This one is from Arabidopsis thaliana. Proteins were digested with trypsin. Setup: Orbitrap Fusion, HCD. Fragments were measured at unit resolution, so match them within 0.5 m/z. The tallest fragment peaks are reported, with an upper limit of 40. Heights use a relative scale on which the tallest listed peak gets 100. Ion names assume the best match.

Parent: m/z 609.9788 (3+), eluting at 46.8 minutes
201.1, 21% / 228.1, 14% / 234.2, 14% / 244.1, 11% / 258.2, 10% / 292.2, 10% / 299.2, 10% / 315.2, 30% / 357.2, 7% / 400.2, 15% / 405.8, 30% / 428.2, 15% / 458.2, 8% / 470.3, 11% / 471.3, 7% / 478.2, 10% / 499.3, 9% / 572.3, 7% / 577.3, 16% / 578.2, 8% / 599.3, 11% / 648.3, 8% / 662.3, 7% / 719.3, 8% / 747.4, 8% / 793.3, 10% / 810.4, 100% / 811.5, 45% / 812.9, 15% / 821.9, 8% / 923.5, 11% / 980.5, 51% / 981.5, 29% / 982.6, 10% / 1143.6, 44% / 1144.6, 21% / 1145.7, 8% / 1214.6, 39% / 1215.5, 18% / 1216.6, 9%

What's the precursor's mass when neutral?
1826.915 Da = 3 × (m/z − 1.00728).

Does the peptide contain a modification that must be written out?
No modifications to list.

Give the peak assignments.
234.2 y2 | 470.3 y4 | 599.3 y5 | 357.2 y6^2+ | 810.4 y7 | 923.5 y8 | 980.5 y9 | 1143.6 y10 | 572.3 y10^2+ | 1214.6 y11 | 258.2 b3 | 315.2 y3-H2O | 793.3 y7-NH3 | 405.8 y11^3+ or y7^2+ | 811.5 y7 iso1 | 981.5 y9 iso1 | 1144.6 y10 iso1 | 1215.5 y11 iso1

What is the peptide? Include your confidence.
- SVAENIAYGLPNEHVSK	almost certain, 99%

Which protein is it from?
ABC transporter B family member 28 (ABCB28, Q8LPQ6), residues 561 to 577; number of other genes with the same peptide: 3.

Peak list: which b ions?
b3.

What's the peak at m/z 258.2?
It is b3 at m/z 258.2: the first 3 residues (SVA), charge 1+.